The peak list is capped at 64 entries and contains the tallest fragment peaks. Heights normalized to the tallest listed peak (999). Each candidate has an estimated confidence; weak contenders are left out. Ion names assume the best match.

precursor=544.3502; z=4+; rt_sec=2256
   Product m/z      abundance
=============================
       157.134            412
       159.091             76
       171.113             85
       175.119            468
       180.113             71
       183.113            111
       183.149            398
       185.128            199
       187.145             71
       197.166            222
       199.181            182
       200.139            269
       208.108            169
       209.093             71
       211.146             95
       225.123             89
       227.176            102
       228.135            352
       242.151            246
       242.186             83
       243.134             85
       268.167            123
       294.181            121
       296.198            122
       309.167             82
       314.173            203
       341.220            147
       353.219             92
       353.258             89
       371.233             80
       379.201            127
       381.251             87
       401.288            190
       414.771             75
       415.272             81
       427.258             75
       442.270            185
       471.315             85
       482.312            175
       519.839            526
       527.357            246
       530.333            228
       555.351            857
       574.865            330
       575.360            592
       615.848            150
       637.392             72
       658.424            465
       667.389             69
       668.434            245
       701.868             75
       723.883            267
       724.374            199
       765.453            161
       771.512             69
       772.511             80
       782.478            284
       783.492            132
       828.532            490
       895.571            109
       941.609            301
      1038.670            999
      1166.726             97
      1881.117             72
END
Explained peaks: y(1) +R 175.119, y(3) +LI 401.288, y(4) +E 530.333, y(5) +K 658.424, y(6) +I 771.512, y(7) +G 828.532, y(7)++ 414.771, y(8) +L 941.609, y(8)++ 471.315, y(9) +P 1038.670, y(9)++ 519.839, y(10) +Q 1166.726, b(2) +KI 242.186, b(3) +E 371.233, b(4) +A 442.270, b(5) +I 555.351, b(6) +I 668.434, b(7) +N 782.478, b(8) +L 895.571, y(10)-H2O++ 574.865, y(10)-NH3++ 575.360, b(3)-H2O 353.219, b(7)-NH3 765.453, a(5) 527.357, int AI-CO 157.134, int LG 171.113, int PL-CO 183.149, int AI 185.128, int II-CO 199.181, int IN-CO 200.139, int PL 211.146, int IE-H2O 225.123, int II 227.176, int IN 228.135, int LQ 242.151, int IE 243.134, int PLG 268.167, int IEA 314.173, int IIN 341.220, int PLGI 381.251, int IEAI 427.258
Matches:
- KIEAIINLLQPLGIKELIR	0.99
Modifications: none
Chemical formula: C101H180N26O26
Precursor mass error: +7.1 ppm
Share of listed intensity explained: 79%
Bond coverage: 16 of 18
Taxon: Nitrospira moscoviensis

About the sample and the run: Biological source: Nitrospira moscoviensis. Sample conditions: strain: M-1; genome: NZ_CP011801.1; material: cells; medium: NOB mineral salts medium with nitrite; setting: membrane bioreactor, steady state; extract: membrane protein fraction (DDM solubilised). Peptides were generated by digestion with trypsin. Instrument for these spectra: Q Exactive.